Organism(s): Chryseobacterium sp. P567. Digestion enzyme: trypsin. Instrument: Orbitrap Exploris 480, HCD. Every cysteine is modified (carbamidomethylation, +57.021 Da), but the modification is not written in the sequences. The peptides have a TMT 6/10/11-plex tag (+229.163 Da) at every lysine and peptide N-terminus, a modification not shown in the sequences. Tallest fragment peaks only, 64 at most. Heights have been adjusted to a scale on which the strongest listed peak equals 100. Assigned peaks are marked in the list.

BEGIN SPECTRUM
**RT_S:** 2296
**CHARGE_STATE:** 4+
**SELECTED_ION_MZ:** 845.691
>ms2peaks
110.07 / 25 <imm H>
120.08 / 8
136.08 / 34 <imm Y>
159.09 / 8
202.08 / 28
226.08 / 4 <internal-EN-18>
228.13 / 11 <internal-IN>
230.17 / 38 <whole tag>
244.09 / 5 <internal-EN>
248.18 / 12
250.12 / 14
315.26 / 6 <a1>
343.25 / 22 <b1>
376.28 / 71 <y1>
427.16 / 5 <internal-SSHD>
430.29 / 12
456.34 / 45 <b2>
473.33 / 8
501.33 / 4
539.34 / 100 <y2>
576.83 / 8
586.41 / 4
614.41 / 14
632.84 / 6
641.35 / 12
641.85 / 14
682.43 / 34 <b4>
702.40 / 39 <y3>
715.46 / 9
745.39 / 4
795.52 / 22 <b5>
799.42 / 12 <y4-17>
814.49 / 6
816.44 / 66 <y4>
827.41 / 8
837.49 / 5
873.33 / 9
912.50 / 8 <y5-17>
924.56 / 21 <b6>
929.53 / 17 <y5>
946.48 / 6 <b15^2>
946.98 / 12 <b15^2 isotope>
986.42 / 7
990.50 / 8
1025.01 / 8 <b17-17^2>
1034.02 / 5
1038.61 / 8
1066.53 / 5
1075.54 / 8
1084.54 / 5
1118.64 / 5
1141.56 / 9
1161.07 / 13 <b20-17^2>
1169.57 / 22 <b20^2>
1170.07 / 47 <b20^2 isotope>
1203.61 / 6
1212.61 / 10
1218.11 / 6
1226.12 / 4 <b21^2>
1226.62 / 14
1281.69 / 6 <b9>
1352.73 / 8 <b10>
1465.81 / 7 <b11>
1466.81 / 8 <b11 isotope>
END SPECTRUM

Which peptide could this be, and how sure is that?
#1 ILPELENNEAISSHDSSTNGLINYYK, 99%

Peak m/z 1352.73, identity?
The signal at m/z 1352.73 corresponds to b10, namely the first 10 residues (ILPELENNEA), charge 1+.

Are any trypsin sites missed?
No missed sites.

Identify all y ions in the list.
y1, y2, y3, y4 and y5.